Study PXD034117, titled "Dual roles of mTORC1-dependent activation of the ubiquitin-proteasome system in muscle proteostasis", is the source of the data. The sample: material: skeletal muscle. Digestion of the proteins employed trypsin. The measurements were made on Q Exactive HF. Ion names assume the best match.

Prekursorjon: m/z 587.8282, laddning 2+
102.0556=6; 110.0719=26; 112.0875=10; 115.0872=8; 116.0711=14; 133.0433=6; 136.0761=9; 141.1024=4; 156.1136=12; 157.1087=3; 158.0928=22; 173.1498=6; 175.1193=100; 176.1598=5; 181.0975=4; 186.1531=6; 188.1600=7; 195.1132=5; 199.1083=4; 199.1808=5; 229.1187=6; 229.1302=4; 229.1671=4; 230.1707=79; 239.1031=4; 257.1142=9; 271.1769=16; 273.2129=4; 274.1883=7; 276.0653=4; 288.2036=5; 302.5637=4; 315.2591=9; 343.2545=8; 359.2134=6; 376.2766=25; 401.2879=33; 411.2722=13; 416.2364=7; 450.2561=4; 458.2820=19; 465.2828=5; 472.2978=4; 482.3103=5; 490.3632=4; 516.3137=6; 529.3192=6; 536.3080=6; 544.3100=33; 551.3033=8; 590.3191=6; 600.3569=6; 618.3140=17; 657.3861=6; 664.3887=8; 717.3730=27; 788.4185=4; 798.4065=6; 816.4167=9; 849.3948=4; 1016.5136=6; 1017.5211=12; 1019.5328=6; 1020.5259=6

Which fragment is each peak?
mz,ion
175.1193,y1 +R
717.3730,y6
343.2545,b1 +[TMT6plex]-I
458.2820,b2 +D
618.3140,b3 +C[Carbamidomethyl]
816.4167,b5 +PT
157.1087,y1-18
158.0928,y1-17
229.1302,y2-17
798.4065,b5-18
315.2591,a1
590.3191,a3
788.4185,a5
112.0875,immonium R-17
133.0433,immonium C(cam)
230.1707,cleaved tag

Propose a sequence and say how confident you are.
[TMT6plex]-IDC[Carbamidomethyl]PTLAR (98%)

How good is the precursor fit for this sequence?
The error is +3.4 ppm, given a calculated m/z of 587.8262.

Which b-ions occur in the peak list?
b1, b2, b3 and b5.

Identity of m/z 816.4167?
That peak, m/z 816.4167, is b5: the first 5 residues (IDCPT), charge 1+.

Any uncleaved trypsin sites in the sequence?
No site was missed.